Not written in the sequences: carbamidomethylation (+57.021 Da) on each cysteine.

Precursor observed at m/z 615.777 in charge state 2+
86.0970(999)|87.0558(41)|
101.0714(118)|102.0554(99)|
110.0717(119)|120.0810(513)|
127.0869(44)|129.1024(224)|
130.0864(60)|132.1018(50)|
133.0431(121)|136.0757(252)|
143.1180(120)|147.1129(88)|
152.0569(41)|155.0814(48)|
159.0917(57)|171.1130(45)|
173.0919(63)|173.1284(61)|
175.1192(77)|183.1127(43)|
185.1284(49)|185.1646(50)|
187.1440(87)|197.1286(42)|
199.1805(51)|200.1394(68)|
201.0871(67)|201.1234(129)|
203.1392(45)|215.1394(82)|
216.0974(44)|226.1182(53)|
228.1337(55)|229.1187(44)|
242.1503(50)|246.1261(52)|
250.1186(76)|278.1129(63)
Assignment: no peptide assigned

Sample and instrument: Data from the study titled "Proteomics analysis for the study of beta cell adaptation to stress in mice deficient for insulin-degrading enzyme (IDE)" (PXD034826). organism=Mus musculus. Conditions of this sample: strain: NOD; material: pancreatic islets. Cleavage enzyme: trypsin. Mass spectrometer: timsTOF. Peaks come from MaxQuant's processed lists, in which most multiply charged fragments are given as 1+.